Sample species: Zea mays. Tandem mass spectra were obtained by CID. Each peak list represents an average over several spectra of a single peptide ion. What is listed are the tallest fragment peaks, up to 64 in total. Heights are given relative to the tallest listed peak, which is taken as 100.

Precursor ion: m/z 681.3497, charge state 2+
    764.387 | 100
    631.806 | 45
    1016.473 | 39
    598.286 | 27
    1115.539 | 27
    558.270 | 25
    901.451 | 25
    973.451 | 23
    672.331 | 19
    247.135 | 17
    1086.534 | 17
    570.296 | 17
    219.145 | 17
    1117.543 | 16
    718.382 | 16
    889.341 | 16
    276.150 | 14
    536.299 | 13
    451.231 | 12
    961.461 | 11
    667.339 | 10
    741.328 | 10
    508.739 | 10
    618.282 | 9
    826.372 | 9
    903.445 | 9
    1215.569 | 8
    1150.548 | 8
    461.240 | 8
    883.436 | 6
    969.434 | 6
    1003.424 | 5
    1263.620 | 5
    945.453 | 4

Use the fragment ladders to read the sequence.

At charge 2+, a precursor m/z of 681.3497 gives a neutral mass of 1360.685 Da.

y series (read from the C-terminus; start 19.018, water plus a proton):
y2 276.150: +257.132 = possibly A + W, or E + K, or R + T (order not shown)
y4 536.299: +260.149 = possibly F + L/I (order not shown)
y5 667.339: +131.040 = M
y6 764.387: +97.048 = P
y7 901.451: +137.064 = H
y8 1016.473: +115.022 = D
y9 1115.539: +99.066 = V
Between the last y ion and the whole peptide (MH+): 246.15 = possibly F + V (order not shown)

b fragments, read from the N-terminus, starting with one proton (1.007):
b2 247.135: +246.128 = possibly F + V (order not shown)
b4 461.240: +214.105 = possibly D + V (order not shown)
b5 598.286: +137.046 = H
b7 826.372: +228.086 = possibly M + P, or N + N (order not shown)
b8 973.451: +147.079 = F
b9 1086.534: +113.083 = L/I
b10 1215.569: +129.035 = E
Remaining mass between the last b ion and MH+ - H2O: 128.11 = K

Putting the steps together: [246.128]VDHPMFLEK. This is not a full sequence. L is written for L/I.

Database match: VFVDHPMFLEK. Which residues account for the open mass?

246.128 Da is VF, whose residues add up to 246.137.
The whole peptide comes to 1360.685 Da, against 1360.685 measured.

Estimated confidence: 99%
Fragment assignments: a2 (219.145), b2 (247.135), y2 (276.150), y7++ (451.231), b4 (461.240), y8++ (508.739), y4 (536.299), y9++ (558.270), a5 (570.296), b5 (598.286), int(PMFLE) (618.282), y10++ (631.806), y5 (667.339), p-H2O++ (672.331), y6 (764.387), b7 (826.372), y7-H2O (883.436), y7 (901.451), a8 (945.453), b8 (973.451), y8 (1016.473), b9 (1086.534), y9 (1115.539), b10 (1215.569)